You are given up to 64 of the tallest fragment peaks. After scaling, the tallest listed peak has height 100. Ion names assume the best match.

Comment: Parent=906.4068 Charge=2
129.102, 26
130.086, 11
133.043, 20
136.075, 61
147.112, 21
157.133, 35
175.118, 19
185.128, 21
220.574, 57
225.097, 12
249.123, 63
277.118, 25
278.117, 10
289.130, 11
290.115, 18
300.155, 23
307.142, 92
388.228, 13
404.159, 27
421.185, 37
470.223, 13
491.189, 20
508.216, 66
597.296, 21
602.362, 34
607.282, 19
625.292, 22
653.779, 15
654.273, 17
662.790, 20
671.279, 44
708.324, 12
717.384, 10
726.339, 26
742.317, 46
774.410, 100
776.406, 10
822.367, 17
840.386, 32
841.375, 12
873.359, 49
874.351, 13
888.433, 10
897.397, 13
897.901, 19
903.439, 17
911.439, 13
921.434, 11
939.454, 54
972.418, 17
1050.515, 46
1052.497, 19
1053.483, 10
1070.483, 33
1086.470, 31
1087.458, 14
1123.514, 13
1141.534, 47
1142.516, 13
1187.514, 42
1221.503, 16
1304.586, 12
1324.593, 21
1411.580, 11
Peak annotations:
m/z 147.11: y1 +K
m/z 307.14: y2 +C[Carbamidomethyl]
m/z 421.19: y3 +N
m/z 508.22: y4 +S
m/z 671.28: y5 +Y
m/z 742.32: y6 +A
m/z 873.36: y7 +M
m/z 972.42: y8 +V
m/z 1086.47: y9 +N
m/z 1187.51: y10 +T
m/z 662.79: y11++ +H
m/z 185.13: b2 +AL
m/z 300.16: b3 +D
m/z 625.29: b6 +TSH
m/z 726.34: b7 +T
m/z 840.39: b8 +N
m/z 939.45: b9 +V
m/z 470.22: b9++
m/z 1070.48: b10 +M
m/z 1141.53: b11 +A
m/z 1304.59: b12 +Y
m/z 129.10: y1-H2O
m/z 130.09: y1-NH3
m/z 289.13: y2-H2O
m/z 290.12: y2-NH3
m/z 404.16: y3-NH3
m/z 491.19: y4-NH3
m/z 653.78: y11-H2O++
m/z 654.27: y11-NH3++
m/z 607.28: b6-H2O
m/z 708.32: b7-H2O
m/z 822.37: b8-H2O
m/z 921.43: b9-H2O
m/z 1123.51: b11-H2O
m/z 157.13: a2
m/z 597.30: a6
m/z 897.40: precursor-H2O++
m/z 897.90: precursor-NH3++
m/z 225.10: SH internal
m/z 133.04: immonium C(cam)
m/z 136.08: immonium Y
Leading candidate: ALDTSHTNVMAYSNC[Carbamidomethyl]K
Assignment confidence: confident, 99%
Alternative assignments: none close
Modified residues: carbamidomethylation on C15
Chemical formula: C74H118N22O27S2
Calculated mass: 1810.7978 Da
Share of listed intensity explained: 67%
Bonds covered: 13 of 15
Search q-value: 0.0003
Protein: L-lactate dehydrogenase (PF3D7_1324900, Q76NM3)
Measured neutral mass: 1810.799 Da

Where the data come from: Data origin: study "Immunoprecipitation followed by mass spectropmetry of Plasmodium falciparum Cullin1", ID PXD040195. Organism of origin: Plasmodium falciparum 3D7. Sample conditions: material: parasite lysate (asexual erythrocytic stages); genotype: GFP-expressing control; treatment: GFP-Trap immunoprecipitation; time: asynchronous culture; medium: RPMI 1640-albumax with human erythrocytes; extract: GFP-Trap eluate, in-gel tryptic digest. The protease used was trypsin. Instrument and fragmentation method: Q Exactive HF, HCD.